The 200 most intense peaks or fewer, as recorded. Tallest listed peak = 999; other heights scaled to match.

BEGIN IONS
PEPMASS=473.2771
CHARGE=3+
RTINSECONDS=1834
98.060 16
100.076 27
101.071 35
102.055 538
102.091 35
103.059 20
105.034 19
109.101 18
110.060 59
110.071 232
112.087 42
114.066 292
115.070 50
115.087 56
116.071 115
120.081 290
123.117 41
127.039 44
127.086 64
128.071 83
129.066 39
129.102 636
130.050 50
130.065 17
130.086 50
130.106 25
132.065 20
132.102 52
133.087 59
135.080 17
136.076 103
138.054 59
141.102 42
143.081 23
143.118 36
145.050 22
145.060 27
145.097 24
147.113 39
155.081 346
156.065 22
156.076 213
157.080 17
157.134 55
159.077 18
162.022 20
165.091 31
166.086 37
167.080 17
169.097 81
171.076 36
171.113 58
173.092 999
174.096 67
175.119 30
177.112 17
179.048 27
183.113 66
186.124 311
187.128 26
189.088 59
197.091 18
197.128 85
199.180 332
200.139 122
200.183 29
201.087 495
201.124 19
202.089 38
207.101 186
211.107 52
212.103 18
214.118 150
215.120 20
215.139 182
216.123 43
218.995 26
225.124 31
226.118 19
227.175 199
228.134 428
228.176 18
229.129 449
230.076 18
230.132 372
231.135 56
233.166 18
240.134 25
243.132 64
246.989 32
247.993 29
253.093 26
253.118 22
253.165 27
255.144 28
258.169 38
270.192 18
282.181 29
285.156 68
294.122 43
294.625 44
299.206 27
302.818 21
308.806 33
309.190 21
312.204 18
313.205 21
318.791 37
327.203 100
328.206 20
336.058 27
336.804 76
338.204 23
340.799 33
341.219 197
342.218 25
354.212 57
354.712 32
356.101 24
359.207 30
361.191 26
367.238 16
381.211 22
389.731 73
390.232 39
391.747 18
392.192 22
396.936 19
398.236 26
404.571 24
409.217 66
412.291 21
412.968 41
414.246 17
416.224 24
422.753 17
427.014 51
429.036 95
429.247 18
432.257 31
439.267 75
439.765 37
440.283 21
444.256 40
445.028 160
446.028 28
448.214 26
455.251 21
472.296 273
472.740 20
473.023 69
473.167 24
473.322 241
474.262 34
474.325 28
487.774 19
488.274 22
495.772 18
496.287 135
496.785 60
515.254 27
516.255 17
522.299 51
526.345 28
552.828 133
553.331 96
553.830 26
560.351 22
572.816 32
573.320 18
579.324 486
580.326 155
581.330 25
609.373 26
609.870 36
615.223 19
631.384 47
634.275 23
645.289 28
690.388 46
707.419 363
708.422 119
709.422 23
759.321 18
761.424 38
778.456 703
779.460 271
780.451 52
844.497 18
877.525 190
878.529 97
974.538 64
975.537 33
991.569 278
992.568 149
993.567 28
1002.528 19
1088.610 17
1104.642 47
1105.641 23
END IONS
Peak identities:
166.09: y1
253.12: y2
409.22: y3
522.30: y4
579.32: y5
707.42: y6
354.21: y6 2+
778.46: y7
389.73: y7 2+
877.53: y8
439.27: y8 2+
991.57: y9
496.29: y9 2+
1104.64: y10
552.83: y10 2+
609.37: y11 2+
201.09: b2
392.19: y3-NH3
690.39: y6-NH3
761.42: y7-NH3
974.54: y9-NH3
487.77: y9-NH3 2+
173.09: a2
285.16: NVA internal
299.21: VAK internal
327.20: LNV internal
341.22: ILN internal
398.24: LNVA internal
414.25: GIRS internal
440.28: ILNV internal
102.06: imm(E)
112.09: imm(R-NH3)
120.08: imm(F)
103.06: imm(E) M+1
174.10: a2 M+1
202.09: b2 M+1
328.21: LNV internal M+1
342.22: ILN internal M+1
354.71: y6 2+ M+1
390.23: y7 2+ M+1
439.77: y8 2+ M+1
488.27: y9-NH3 2+ M+1
496.79: y9 2+ M+1
553.33: y10 2+ M+1
553.83: y10 2+ M+2
580.33: y5 M+1
581.33: y5 M+2
609.87: y11 2+ M+1
708.42: y6 M+1
709.42: y6 M+2
779.46: y7 M+1
878.53: y8 M+1
975.54: y9-NH3 M+1
992.57: y9 M+1
993.57: y9 M+2
1105.64: y10 M+1
Putative IDs:
1) AEILNVAKGIRSF (prob. 99%)
Modifications: none
Calculated monoisotopic mass: 1416.8089 Da
Error: +0.4 ppm
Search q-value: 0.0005
Protein's organism: Homo sapiens

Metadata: Material from Homo sapiens was analysed. Sample details: material: urine; method: CE-MS/MS, Orbitrap Velos, positive mode, HCD. The spectra come from peptides that were not subjected to protease digestion.